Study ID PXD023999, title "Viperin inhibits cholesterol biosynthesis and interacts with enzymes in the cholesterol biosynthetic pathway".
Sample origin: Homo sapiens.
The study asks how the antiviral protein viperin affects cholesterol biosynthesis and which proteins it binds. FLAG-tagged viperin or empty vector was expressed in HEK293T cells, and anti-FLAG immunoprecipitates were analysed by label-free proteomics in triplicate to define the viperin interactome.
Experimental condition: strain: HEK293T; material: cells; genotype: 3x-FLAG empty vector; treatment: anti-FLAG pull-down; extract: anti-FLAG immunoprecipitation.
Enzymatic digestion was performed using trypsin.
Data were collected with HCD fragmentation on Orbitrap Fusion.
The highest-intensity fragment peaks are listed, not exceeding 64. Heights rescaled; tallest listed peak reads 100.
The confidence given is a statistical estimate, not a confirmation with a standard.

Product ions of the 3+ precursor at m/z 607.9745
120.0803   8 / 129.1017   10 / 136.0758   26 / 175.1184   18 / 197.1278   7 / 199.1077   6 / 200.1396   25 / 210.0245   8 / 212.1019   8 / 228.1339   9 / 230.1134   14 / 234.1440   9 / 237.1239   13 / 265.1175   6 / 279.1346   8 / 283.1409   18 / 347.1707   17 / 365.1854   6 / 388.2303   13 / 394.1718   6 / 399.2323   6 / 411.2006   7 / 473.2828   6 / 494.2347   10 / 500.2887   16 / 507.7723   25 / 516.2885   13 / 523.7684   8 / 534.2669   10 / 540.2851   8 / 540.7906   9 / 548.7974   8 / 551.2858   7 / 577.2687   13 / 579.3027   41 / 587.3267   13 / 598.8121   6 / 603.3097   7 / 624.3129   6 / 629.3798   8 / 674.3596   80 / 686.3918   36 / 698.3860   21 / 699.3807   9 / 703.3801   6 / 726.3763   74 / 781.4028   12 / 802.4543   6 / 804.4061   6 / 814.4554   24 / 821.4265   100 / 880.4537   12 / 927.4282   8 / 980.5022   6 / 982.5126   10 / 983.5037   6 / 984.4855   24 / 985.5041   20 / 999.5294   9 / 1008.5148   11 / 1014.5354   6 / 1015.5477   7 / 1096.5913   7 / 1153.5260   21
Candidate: NILVQTPESESPQSHR, 90%
Modified residues: none
Calculated monoisotopic mass: 1820.9017 Da
Share of listed intensity explained: 13%
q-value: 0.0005
Observed mass: 1820.902 Da
Fragment matches: y1 175.1184 | a2 200.1396 | b2 228.1339 | y6-H2O 2+ 347.1707 | y10 2+ 577.2687 | y5 624.3129 | y8 927.4282 | b9 982.5126 | y10 1153.5260
Probably co-isolated: RLETPEPGQQGLQAAAR/3 at m/z 607.99, with y4 388.2303 | b3 399.2323 | y5 516.2885 | y7 686.3918 | b6 726.3763 | y8 814.4554 | b8 880.4537 | y10 999.5294 | b9 1008.5148 | y11 1096.5913